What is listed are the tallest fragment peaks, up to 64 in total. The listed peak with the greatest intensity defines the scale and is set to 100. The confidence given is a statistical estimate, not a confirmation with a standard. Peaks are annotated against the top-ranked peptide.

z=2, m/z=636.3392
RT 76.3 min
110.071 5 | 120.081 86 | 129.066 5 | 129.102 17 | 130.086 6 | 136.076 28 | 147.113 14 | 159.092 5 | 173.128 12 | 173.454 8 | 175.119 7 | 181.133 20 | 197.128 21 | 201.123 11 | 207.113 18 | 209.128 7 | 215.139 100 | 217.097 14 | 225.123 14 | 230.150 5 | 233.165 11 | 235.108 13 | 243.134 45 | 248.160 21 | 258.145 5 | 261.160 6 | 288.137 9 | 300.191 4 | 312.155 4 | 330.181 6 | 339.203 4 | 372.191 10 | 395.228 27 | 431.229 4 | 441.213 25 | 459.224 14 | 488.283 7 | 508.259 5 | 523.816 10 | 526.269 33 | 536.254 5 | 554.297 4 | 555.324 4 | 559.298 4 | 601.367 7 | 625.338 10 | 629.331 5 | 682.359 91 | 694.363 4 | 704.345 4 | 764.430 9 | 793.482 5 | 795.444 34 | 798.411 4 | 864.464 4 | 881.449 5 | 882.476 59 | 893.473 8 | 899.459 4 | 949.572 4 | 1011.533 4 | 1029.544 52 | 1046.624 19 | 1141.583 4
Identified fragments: 147.113 y1 +K; 248.160 y2 +T; 395.228 y3 +F; 526.269 y4 +M; 625.338 y5 +V; 682.359 y6 +G; 795.444 y7 +L; 882.476 y8 +S; 1029.544 y9 +F; 243.134 b2 +EL; 129.102 y1-H2O; 130.086 y1-NH3; 230.150 y2-H2O; 508.259 y4-H2O; 864.464 y8-H2O; 1011.533 y9-H2O; 225.123 b2-H2O; 372.191 b3-H2O; 459.224 b4-H2O; 629.331 b6-H2O; 215.139 a2; 173.128 internal-SL-CO; 201.123 internal-SL; 207.113 internal-FS-CO; 217.097 internal-FS-H2O; 233.165 internal-LF-CO; 235.108 internal-FS; 258.145 internal-SLG; 261.160 internal-LF; 288.137 internal-GVM; 120.081 imm. F
Possible identities: {"ELFSLGVMFTK": "almost certain"}
Molecular formula: C60H94N12O16S
Theoretical neutral mass: 1270.6631 Da
Error: +0.6 ppm
Bond coverage: 9 of 10
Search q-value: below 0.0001

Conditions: Species listed for the study: Sulfurospirillum multivorans and Sulfurospirillum cavolei NBRC 109482. Digestion was done with trypsin. Fragmentation by HCD; spectra measured on Orbitrap Fusion.